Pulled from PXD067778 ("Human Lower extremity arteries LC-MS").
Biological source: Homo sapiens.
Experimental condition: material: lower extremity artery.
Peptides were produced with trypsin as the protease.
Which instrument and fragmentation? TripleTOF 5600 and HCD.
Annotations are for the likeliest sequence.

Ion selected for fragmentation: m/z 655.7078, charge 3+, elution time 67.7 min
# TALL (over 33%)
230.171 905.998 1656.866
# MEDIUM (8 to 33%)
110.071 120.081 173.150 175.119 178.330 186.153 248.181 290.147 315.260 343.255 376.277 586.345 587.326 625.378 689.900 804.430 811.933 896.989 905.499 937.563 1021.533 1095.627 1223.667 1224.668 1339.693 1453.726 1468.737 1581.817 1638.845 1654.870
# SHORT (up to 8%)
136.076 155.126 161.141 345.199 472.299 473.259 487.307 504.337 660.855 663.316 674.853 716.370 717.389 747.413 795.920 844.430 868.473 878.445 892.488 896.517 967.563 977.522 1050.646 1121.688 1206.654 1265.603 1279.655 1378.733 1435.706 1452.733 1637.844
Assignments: 175.119 -> y1 +R, 290.147 -> y2 +D, 345.199 -> b1 +(+229.16)-D, 473.259 -> b3 +AG, 586.345 -> b4 +I, 878.445 -> b6 +YE, 977.522 -> b7 +V, 136.076 -> immonium Y, 230.171 -> intact tag
Rank 1: (+229.16)-DAGIYEVILK(+229.16)DDR
Estimated confidence: 90%
Molecular formula: C82[13C]8H147N19[15N]2O27; Calculated mass: 1964.0984 Da; Precursor mass error: +1.6 ppm; Explained intensity: 21%; Protein's organism: Homo sapiens; Observed mass: 1964.102 Da; Residues the ladder does not order: A2-G3, Y5-E6, I8-D11